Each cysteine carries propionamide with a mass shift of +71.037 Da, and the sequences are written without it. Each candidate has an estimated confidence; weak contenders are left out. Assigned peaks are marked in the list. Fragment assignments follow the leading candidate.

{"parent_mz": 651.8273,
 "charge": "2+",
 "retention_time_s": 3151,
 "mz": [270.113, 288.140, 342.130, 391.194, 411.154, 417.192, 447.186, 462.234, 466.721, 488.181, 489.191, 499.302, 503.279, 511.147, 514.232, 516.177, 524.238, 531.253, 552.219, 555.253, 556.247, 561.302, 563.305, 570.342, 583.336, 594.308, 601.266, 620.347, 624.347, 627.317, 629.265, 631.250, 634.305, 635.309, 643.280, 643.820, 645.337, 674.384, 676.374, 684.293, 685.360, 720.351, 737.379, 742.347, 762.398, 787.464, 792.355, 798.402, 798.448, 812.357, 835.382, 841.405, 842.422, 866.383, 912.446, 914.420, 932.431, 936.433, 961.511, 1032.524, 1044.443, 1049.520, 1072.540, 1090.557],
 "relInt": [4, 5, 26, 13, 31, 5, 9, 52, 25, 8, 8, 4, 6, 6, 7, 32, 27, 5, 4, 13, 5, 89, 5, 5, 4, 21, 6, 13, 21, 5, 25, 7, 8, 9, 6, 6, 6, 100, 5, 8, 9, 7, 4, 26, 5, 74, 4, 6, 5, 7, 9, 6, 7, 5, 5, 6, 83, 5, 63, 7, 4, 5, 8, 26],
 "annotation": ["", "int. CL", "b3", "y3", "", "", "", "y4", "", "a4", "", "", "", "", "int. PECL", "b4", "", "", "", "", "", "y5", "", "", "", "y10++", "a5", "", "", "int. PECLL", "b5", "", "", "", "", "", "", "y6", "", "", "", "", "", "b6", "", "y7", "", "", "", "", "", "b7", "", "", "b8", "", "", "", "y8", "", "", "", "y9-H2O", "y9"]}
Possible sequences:
- DPECLLVATDR (confidence 99%)
Mods: only the fixed ones; Elemental formula: C54H91N15O20S; Monoisotopic mass: 1301.6286 Da; Measured neutral mass: 1301.640 Da; Order not shown by the fragments: T9-R11

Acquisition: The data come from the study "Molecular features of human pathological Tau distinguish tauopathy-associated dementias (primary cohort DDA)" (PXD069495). The sample under study is from Homo sapiens. Sample conditions: material: cerebral cortex; clinical group: chronic traumatic encephalopathy; extract: sarkosyl-insoluble fraction. The protease here was trypsin. The instrument was timsTOF Pro.